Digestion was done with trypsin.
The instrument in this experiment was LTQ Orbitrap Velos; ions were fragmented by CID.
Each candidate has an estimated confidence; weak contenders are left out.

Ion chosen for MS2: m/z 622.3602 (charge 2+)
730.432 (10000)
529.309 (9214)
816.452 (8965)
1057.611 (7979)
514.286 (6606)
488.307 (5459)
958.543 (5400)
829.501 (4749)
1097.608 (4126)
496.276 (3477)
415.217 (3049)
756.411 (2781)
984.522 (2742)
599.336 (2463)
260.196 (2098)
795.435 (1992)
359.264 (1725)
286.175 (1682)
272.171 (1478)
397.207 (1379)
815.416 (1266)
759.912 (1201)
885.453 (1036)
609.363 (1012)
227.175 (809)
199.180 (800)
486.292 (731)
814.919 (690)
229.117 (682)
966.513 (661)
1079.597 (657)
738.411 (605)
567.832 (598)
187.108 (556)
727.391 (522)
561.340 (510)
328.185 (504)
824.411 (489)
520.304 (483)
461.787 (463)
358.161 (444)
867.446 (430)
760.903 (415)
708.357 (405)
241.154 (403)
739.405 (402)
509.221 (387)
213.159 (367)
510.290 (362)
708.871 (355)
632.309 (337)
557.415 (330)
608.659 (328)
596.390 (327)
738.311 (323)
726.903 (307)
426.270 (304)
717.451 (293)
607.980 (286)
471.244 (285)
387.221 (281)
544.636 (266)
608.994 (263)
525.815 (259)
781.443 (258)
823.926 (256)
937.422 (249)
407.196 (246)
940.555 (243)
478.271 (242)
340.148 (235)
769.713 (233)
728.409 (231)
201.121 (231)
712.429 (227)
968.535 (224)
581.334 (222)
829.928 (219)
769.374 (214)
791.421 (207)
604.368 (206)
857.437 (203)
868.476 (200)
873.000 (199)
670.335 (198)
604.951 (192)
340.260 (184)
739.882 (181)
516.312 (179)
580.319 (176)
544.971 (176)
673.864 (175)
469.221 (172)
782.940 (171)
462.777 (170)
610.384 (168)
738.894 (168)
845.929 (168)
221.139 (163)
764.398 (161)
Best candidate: SVVEVIEEVLK
Reliability: very strong, 99%
Modified residues: none | Elemental formula: C56H98N12O19 | Calculated monoisotopic mass: 1242.7071 Da | Error: -1.0 ppm | Matched intensity: 71% | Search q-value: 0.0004 | Measured neutral mass: 1242.706 Da
Identified fragments: 187.11 is b2, 201.12 is int(VE-CO), 213.16 is int(VI), 229.12 is int(VE), 260.20 is y2, 286.18 is b3, 328.19 is int(VVE), 340.15 is int(EEV-H2O), 358.16 is int(EEV), 359.26 is y3, 387.22 is a4, 397.21 is b4-H2O, 415.22 is b4, 471.24 is int(EVIE), 486.29 is a5, 488.31 is y4, 496.28 is b5-H2O, 514.29 is b5, 520.30 is y9-H2O^2, 529.31 is y9^2, 599.34 is y5-H2O, 609.36 is b6-H2O, 712.43 is y6-H2O, 730.43 is y6, 756.41 is b7, 829.50 is y7, 867.45 is b8-H2O, 885.45 is b8, 958.54 is y8, 966.51 is b9-H2O, 984.52 is b9, 1057.61 is y9, 1079.60 is b10-H2O, 1097.61 is b10